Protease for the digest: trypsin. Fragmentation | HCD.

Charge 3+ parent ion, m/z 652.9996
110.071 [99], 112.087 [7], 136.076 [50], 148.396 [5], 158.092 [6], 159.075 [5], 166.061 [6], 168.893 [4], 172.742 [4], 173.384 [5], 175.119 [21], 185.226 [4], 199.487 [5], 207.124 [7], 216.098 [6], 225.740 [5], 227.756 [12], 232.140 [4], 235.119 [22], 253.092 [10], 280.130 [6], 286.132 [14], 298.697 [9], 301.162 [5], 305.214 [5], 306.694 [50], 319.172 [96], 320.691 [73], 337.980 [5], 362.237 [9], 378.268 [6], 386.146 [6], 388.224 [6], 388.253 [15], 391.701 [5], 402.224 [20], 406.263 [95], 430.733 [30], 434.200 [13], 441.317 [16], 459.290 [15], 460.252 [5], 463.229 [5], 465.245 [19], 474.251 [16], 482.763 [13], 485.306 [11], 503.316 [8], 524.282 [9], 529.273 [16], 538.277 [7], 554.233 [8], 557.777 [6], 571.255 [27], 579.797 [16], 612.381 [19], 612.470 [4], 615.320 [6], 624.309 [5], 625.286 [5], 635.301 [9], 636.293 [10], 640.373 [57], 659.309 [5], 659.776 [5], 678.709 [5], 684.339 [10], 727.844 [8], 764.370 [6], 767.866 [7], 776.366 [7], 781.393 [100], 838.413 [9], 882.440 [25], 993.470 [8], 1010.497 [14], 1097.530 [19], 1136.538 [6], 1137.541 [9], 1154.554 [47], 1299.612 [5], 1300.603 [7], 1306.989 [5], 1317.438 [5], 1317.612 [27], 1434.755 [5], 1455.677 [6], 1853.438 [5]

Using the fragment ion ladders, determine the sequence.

The uncharged mass of the precursor at m/z 652.9996 (3+) is 1955.977 Da.

y ions in order from the C-terminus, measured from water plus a proton (19.018):
y1 175.119: +156.101 = R
y3 319.172: +144.053 = perhaps G + S (order unknown)
y4 434.200: +115.028 = D
y5 571.255: +137.055 = H
y6 684.339: +113.084 = L/I
y7 781.393: +97.054 = P
y8 882.440: +101.047 = T
y9 1010.497: +128.057 = Q
y10 1097.530: +87.033 = S
y11 1154.554: +57.024 = G
y12 1317.612: +163.058 = Y
Remainder from the last y ion to MH+: 639.37 = unidentified residues

For the b series, read from the N-terminus and start from a proton (1.007):
b1 406.263: +405.256 = T with the terminal +304.21
b2 503.316: +97.053 = P
b3 640.373: +137.057 = H

So far the sequence reads [TMTpro]-TPHYGSQTPLHD[144.053]R, with masses in place of the unread parts. L stands for leucine or isoleucine, which have the same mass.

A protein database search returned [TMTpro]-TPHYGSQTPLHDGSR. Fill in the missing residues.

Gap 144.053 -> GS (144.053)
Peptide mass: 1955.977 Da (calculated).

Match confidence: near certain, 99%
Interpreted peaks: Imm-H at 110.071, Imm-R-NH3 at 112.087, Imm-Y at 136.076, y1-NH3 at 158.092, y1 at 175.119, int. PH-CO at 207.124, int. SQ at 216.098, int. PH at 235.119, int. HD at 253.092, y5²⁺ at 286.132, y3-H2O at 301.162, whole tag at 305.214, y3 at 319.172, b3²⁺ at 320.691, a1 at 378.268, b4²⁺ at 402.224, b1 at 406.263, b5²⁺ at 430.733, y4 at 434.200, int. PLHD at 463.229, b6-H2O²⁺ at 465.245, b6²⁺ at 474.251, b2-H2O at 485.306, b2 at 503.316, b7-H2O²⁺ at 529.273, b7²⁺ at 538.277, y5-NH3 at 554.233, y5 at 571.255, b8-H2O²⁺ at 579.797, a3 at 612.381, b3 at 640.373, y12²⁺ at 659.309, y6 at 684.339, y13²⁺ at 727.844, y7-NH3 at 764.370, y14²⁺ at 776.366, y7 at 781.393, y8 at 882.440, y9-NH3 at 993.470, y9 at 1010.497, y10 at 1097.530, y11-H2O at 1136.538, y11-NH3 at 1137.541, y11 at 1154.554, y12-H2O at 1299.612, y12-NH3 at 1300.603, y12 at 1317.612